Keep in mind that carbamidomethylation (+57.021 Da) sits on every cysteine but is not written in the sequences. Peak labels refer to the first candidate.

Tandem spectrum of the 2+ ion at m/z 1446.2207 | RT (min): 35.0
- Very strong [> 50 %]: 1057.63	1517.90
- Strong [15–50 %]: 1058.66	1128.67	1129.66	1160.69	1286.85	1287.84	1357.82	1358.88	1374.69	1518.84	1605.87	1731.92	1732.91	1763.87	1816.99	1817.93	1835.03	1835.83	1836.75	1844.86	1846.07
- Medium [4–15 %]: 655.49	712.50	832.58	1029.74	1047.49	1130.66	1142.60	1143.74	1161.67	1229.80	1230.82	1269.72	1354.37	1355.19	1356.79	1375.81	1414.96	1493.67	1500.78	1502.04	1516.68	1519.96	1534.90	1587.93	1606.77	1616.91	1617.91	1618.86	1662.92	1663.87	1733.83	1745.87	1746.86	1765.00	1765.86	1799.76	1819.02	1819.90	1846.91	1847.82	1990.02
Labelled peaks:
  1057.63 y9
  1517.90 y14
  1518.84 y14 M+1
  1058.66 y9 M+1
  1128.67 y10
  1732.91 y16 M+1
  1816.99 b19-H2O
  1817.93 b19-H2O M+1
  1835.03 b19
  1731.92 y16
  1357.82 y13
  1374.69 b14
  1605.87 b16
  1844.86 y17
  1129.66 y10 M+1
  1763.87 b18
  1358.88 y13 M+1
  1160.69 b12
  1286.85 y12
  1142.60 b12-H2O
  1745.87 b18-H2O
  1047.49 b11
  1229.80 y11
  1662.92 b17
  1616.91 y15
  1534.90 b15
  1375.81 b14 M+1
  1161.67 b12 M+1
  1765.00 b18 M+1
  1587.93 b16-H2O
  1990.02 y18-H2O
  1663.87 b17 M+1
  1354.37 y26 2+
  1500.78 y14-NH3
  1606.77 b16 M+1
  1269.72 y12-NH3
  712.50 b8
  655.49 b7
  1356.79 b14-H2O
  1029.74 b11-H2O
  1516.68 b15-H2O
Interpretation: AIAQAEAGATYIDVCAGTAPEIELESLK
Assignment confidence: very likely
PTMs: only the fixed ones
Chemical formula: C125H203N31O45S
Monoisotopic mass: 2890.4270 Da
Mass error: -0.1 ppm
Share of listed intensity explained: 78%
Bonds covered: 12 of 27
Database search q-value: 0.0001

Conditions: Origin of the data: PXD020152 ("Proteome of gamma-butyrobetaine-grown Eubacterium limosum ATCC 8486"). The sample was obtained from Eubacterium limosum. The sample: strain: ATCC 8486; genome: CP019962.1; material: cells; treatment: gamma-butyrobetaine as growth substrate; dose: 50 mM; medium: defined anaerobic low salt medium. Digestion of the proteins employed trypsin. MS used: Orbitrap Fusion. Fragment masses are of low resolution, good to about 0.5 m/z.